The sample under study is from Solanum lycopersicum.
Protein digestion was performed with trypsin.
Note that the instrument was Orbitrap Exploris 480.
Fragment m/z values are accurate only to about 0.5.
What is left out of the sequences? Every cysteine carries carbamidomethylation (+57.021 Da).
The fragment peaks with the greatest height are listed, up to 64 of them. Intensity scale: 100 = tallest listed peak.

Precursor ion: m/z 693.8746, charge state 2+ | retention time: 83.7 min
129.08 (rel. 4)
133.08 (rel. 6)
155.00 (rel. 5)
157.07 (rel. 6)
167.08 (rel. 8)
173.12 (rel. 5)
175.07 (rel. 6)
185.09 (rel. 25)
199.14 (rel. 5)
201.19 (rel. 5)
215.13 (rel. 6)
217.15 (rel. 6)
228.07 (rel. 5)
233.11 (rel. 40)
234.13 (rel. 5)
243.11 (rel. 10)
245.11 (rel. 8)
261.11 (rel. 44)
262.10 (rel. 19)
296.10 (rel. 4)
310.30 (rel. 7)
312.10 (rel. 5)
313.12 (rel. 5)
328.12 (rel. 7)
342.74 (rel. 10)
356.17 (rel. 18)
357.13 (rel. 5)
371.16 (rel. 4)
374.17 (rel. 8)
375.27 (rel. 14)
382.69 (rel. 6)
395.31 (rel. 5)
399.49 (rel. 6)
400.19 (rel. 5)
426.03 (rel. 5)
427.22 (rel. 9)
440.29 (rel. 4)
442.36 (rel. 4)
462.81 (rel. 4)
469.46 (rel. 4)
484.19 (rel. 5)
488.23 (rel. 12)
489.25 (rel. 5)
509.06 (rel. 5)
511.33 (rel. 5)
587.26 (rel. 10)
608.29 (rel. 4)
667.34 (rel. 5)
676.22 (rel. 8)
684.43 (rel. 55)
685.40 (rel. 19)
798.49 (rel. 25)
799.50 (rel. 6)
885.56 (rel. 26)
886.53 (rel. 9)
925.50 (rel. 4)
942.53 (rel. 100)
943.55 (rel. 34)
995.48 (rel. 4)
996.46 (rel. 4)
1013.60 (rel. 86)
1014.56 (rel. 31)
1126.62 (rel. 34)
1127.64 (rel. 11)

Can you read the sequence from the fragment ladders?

The precursor is at m/z 693.8746, its charge is 2+, and its neutral mass is 1385.735 Da.

y series from the C-terminal end, starting value H2O + H+ (19.018):
y1 175.07: +156.05 = R
y2 262.10: +87.03 = S
y3 375.27: +113.17 = L/I
y4 488.23: +112.96 = L/I
y5 587.26: +99.03 = V
y6 684.43: +97.17 = P
y7 798.49: +114.06 = N
y8 885.56: +87.07 = S
y9 942.53: +56.97 = G
y10 1013.60: +71.07 = A
y11 1126.62: +113.02 = L/I
From the last y ion to the intact peptide (MH+): 260.12 = tentatively E + M, or F + L/I, or L/I + M(+15.99), or P + Y, order unknown

From a start of one proton (1.007), the b ions read from the N-terminal end:
b2 261.11: +260.10 = tentatively E + M, or F + L/I, or L/I + M(+15.99), or P + Y, order unknown
b3 374.17: +113.06 = L/I

The steps fix [260.10 Da]LAGSNPVLLSR, where a mass stands for residues that they leave open. I and L are not distinguished.

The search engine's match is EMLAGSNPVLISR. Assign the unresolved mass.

EM accounts for the 260.10 gap (calc. 260.083).
Whole peptide: calculated 1385.734 Da, measured 1385.735.

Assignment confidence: 99%
Explained peaks: 175.07 y1, 262.10 y2, 375.27 y3, 488.23 y4, 587.26 y5, 684.43 y6, 342.74 y6++, 798.49 y7, 885.56 y8, 942.53 y9, 1013.60 y10, 1126.62 y11, 261.11 b2, 374.17 b3, 157.07 y1-H2O, 245.11 y2-NH3, 667.34 y6-NH3, 925.50 y9-NH3, 996.46 y10-NH3, 243.11 b2-H2O, 356.17 b3-H2O, 427.22 b4-H2O, 484.19 b5-H2O, 233.11 a2, 489.25 y4 iso1, 685.40 y6 iso1, 799.50 y7 iso1, 886.53 y8 iso1, 943.55 y9 iso1, 1014.56 y10 iso1, 1127.64 y11 iso1